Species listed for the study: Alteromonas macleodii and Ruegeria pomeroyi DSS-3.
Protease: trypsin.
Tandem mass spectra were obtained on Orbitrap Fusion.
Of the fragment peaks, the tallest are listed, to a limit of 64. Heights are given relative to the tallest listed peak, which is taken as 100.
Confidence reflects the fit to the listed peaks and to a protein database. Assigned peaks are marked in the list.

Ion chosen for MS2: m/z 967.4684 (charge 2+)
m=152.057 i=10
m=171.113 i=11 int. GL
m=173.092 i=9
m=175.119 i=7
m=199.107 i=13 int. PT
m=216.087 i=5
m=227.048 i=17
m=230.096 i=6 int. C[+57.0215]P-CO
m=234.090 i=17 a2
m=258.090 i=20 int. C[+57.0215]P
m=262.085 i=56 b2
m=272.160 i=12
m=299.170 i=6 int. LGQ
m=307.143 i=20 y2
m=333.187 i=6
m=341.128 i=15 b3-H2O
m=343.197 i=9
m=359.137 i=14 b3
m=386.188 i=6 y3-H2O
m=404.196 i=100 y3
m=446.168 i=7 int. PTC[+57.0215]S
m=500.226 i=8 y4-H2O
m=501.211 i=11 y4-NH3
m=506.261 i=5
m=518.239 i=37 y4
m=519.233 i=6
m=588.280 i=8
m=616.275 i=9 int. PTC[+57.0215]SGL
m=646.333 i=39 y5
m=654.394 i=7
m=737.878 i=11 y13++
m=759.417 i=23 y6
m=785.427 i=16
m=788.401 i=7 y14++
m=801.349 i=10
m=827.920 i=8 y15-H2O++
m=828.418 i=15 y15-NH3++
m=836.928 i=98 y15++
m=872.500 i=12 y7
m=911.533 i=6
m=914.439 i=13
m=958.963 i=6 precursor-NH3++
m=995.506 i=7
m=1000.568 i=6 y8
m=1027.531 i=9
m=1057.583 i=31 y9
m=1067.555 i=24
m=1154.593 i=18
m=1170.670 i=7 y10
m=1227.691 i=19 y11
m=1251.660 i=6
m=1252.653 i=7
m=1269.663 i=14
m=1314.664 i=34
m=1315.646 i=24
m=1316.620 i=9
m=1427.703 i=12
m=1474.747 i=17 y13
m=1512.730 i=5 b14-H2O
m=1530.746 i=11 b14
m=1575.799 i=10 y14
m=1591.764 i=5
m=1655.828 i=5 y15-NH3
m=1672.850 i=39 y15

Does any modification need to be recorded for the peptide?
Yes. To report: carbamidomethylation on C2, carbamidomethylation on C5 and carbamidomethylation on C16.

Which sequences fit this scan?
TC[+57.0215]PTC[+57.0215]SGLGQIIKNPC[+57.0215]K (99%)
Likely co-fragmented peptide: TAVAYIC[+57.0215]SPANPQGAVASR, 2+, precursor 966.98. Ions: b2 173.092, y1 175.119, b3 272.160, y3 333.187, b4 343.197, b5 506.261, y8 785.427, y11 1067.555, y12 1154.593, y14 1427.703